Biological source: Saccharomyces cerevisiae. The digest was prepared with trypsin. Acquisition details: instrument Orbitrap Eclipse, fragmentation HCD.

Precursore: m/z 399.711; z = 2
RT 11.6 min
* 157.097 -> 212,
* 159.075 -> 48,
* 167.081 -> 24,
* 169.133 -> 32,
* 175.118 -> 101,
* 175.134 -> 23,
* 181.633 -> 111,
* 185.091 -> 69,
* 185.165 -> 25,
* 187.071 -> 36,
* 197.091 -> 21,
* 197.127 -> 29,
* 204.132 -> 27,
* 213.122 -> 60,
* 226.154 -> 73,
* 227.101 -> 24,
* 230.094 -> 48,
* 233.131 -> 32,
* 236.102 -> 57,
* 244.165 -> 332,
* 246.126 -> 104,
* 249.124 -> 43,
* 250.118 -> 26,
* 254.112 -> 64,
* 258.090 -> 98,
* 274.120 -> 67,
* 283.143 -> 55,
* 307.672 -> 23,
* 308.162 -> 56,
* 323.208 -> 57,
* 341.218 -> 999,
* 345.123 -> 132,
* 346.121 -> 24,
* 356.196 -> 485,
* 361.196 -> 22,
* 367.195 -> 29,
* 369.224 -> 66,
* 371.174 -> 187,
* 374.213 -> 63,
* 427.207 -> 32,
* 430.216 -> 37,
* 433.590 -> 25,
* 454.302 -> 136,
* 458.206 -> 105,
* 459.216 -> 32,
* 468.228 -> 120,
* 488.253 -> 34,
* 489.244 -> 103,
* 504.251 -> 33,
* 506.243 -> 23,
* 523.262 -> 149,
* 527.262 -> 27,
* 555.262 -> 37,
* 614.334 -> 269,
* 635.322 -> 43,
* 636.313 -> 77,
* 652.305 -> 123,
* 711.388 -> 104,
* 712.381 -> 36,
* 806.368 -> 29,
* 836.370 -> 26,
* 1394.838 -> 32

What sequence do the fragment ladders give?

Precursor m/z = 399.711, charge = 2+, neutral mass = 797.407 Da.

We read the y series from the C-terminus, starting from water plus a proton (19.018):
y2 244.165: +225.147 = possibly K + P (order not shown)
y3 341.218: +97.053 = P
y4 454.302: +113.084 = L/I
y5 614.334: +160.032 = C(+57.02)
y6 711.388: +97.054 = P
From the last y ion to the intact peptide (MH+): 87.03 = S

b series (read from the N-terminus; start 1.007, a proton):
b2 185.091: +184.084 = possibly P + S (order not shown)
b3 345.123: +160.032 = C(+57.02)
b4 458.206: +113.083 = L/I
b5 555.262: +97.056 = P
b6 652.305: +97.043 = P
Subtracting water and the last b ion from MH+: 128.10 = K

The peptide that matches is SPC[Carbamidomethyl]LPPK, with a calculated mass of 797.411 Da. Caveat: nothing in these steps tells L from I.

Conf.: 0.99
Ion assignments:
157.10 a2
167.08 b2-H2O
185.09 b2
226.15 y2-H2O
230.09 int(PC[Carbamidomethyl]-CO)
244.17 y2
246.13 int(C[Carbamidomethyl]L-CO)
258.09 int(PC[Carbamidomethyl])
274.12 int(C[Carbamidomethyl]L)
307.67 y5++
323.21 y3-H2O
341.22 y3
345.12 b3
356.20 y6++
371.17 int(PC[Carbamidomethyl]L)
454.30 y4
458.21 b4
468.23 int(PC[Carbamidomethyl]LP)
527.26 a5
555.26 b5
614.33 y5
652.31 b6
711.39 y6